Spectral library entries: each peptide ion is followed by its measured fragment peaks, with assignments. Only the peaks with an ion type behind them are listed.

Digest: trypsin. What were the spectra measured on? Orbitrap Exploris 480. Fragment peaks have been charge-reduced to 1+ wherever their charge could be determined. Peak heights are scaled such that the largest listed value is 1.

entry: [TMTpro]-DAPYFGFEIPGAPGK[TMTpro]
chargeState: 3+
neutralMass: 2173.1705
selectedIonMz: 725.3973
ion at 120.080, 1.000 immonium F
ion at 155.081, 0.212 internal PG
ion at 205.097, 0.101 internal FG
ion at 226.118, 0.213 internal PGA
ion at 277.119, 0.103 internal FE
ion at 303.199, 0.154 y3++
ion at 420.240, 0.189 b1
ion at 451.320, 0.063 y1
ion at 491.276, 0.153 b2
ion at 605.392, 0.886 y3
ion at 751.393, 0.536 b4
ion at 830.503, 0.463 y6
ion at 898.459, 0.141 b5
ion at 955.480, 0.605 b6
ion at 1231.590, 0.189 b8
Confidence: 0.99

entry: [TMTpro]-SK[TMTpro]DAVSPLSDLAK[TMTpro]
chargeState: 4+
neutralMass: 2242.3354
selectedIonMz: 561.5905
ion at 305.213, 0.201 intact tag
ion at 413.201, 0.073 internal PLSD
ion at 451.318, 0.981 y1
ion at 522.355, 0.978 y2
ion at 619.373, 0.075 internal K[TMTpro]DA
ion at 635.440, 0.143 y3
ion at 703.926, 0.108 b8++
ion at 939.573, 0.552 b3
ion at 1010.610, 0.681 b4
ion at 1109.678, 0.550 b5
ion at 1178.699, 1.000 b6-H2O
ion at 1196.707, 0.944 b6
ion at 1608.906, 0.536 b10
Confidence: 0.99

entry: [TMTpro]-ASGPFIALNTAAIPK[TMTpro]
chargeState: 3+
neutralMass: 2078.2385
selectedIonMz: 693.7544
ion at 120.081, 0.030 immonium F
ion at 155.081, 0.029 internal GP
ion at 216.097, 0.048 internal NT
ion at 305.214, 0.087 intact tag
ion at 376.251, 0.036 b1
ion at 451.320, 0.068 y1
ion at 520.304, 0.091 b3
ion at 548.372, 1.000 y2
ion at 732.491, 0.037 y4
ion at 764.425, 0.782 b5
ion at 877.508, 0.538 b6
ion at 948.546, 0.681 b7
ion at 1061.632, 0.148 b8
ion at 1258.709, 0.193 b10-H2O
Confidence: 0.99

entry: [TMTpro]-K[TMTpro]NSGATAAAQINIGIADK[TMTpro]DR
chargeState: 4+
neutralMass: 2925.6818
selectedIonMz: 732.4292
ion at 175.119, 0.519 y1
ion at 361.728, 0.235 y3++
ion at 533.828, 0.341 b5++
ion at 584.350, 0.331 b6++
ion at 619.870, 0.266 b7++
ion at 722.447, 0.183 y3
ion at 1021.595, 0.138 y6
ion at 1078.613, 0.514 y7
ion at 1309.770, 0.812 b8
ion at 1380.806, 0.975 b9
ion at 1508.870, 1.000 b10
Confidence: 0.99

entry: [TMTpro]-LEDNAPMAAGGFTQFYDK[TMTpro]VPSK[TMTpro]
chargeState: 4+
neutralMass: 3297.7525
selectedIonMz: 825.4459
ion at 120.080, 0.076 immonium F
ion at 136.075, 0.021 immonium Y
ion at 201.105, 0.059 internal PM-CO
ion at 229.099, 0.106 internal PM
ion at 230.113, 0.030 internal TQ
ion at 300.137, 0.155 internal APM
ion at 305.214, 0.069 intact tag
ion at 359.171, 0.014 internal FTQ-H2O
ion at 371.174, 0.046 internal APMA
ion at 377.180, 0.016 internal FTQ
ion at 418.297, 0.072 b1
ion at 451.319, 0.118 y1
ion at 538.350, 0.067 y2
ion at 547.340, 0.027 b2
ion at 548.336, 0.036 internal DK[TMTpro]
ion at 617.393, 0.016 y3-H2O
ion at 635.403, 0.778 y3
ion at 647.403, 0.039 internal DK[TMTpro]V
ion at 662.366, 0.119 b3
ion at 711.397, 0.048 internal YDK[TMTpro]
ion at 734.471, 0.047 y4
ion at 758.399, 0.016 b4-H2O
ion at 776.408, 0.326 b4
ion at 810.466, 0.044 internal YDK[TMTpro]V
ion at 819.451, 0.074 a5
ion at 829.442, 0.032 b5-H2O
ion at 847.445, 1.000 b5
ion at 858.465, 0.026 internal FYDK[TMTpro]
ion at 944.498, 0.171 b6
ion at 1075.538, 0.125 b7
ion at 1146.575, 0.135 b8
ion at 1166.771, 0.085 y5
ion at 1217.612, 0.085 b9
ion at 1274.633, 0.014 b10
ion at 1281.800, 0.062 y6
ion at 1331.656, 0.020 b11
ion at 1444.861, 0.100 y7
ion at 1591.929, 0.098 y8
ion at 1702.957, 0.018 y9-NH3
ion at 1719.986, 0.048 y9
ion at 1821.033, 0.084 y10
ion at 2082.147, 0.104 y13
ion at 2153.182, 0.036 y14
Confidence: 0.99